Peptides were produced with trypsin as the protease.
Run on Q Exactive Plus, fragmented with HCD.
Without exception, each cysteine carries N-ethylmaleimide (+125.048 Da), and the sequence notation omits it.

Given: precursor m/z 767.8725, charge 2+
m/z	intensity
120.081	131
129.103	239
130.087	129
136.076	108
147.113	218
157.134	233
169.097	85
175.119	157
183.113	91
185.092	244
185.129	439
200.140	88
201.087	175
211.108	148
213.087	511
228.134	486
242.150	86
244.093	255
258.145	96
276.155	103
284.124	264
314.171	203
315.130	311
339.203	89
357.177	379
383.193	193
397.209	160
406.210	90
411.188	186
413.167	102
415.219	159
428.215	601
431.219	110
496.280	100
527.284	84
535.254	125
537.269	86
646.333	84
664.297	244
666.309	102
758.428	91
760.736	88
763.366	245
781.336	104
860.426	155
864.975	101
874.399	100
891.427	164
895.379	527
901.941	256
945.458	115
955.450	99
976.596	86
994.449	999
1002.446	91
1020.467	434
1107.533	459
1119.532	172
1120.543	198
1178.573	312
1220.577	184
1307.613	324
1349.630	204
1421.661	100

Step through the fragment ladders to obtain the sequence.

In neutral form, the 2+ precursor at m/z 767.8725 has a mass of 1533.730 Da.

y ladder, read from the C-terminal end, beginning with water plus a proton (19.018):
y1 147.113: +128.095 = K
y2 276.155: +129.042 = E
y4 537.269: +261.114 = a gap, perhaps F + N
y5 666.309: +129.040 = E
y6 781.336: +115.027 = D
y7 895.379: +114.043 = N
y8 994.449: +99.070 = V
y9 1107.533: +113.084 = L/I
y10 1178.573: +71.040 = A
y11 1307.613: +129.040 = E
y12 1421.661: +114.048 = N
Mass difference, last y ion to MH+: 113.08 = L/I

Series: b; read from: N-terminus; start: a proton (1.007):
b2 228.134: +227.127 = a gap, perhaps A + R, or L/I + N, or Q + V
b3 357.177: +129.043 = E
b4 428.215: +71.038 = A

Reading, N- to C-terminus: LNEALVNDE[261.114]EK (unresolved stretches are given as masses). Mass does not tell L from I, so L stands for either.

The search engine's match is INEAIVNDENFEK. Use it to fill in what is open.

261.114 Da is NF, whose residues add up to 261.111.
Total: 1533.731 Da calculated, 1533.730 Da from the precursor.

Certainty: confident
Marked peaks:
immonium F	120.08
y1-H2O	129.10
y1-NH3	130.09
y1	147.11
internal AI-CO	157.13
internal AI	185.13
a2	200.14
internal EA	201.09
b2-NH3	211.11
b2	228.13
internal NE	244.09
y2-H2O	258.15
y2	276.16
internal EAI	314.17
internal NEA	315.13
b3	357.18
b4-NH3	411.19
b4	428.22
y4	537.27
y5	666.31
y6	781.34
y7	895.38
y8	994.45
y9	1107.53
y10	1178.57
y11	1307.61
y12	1421.66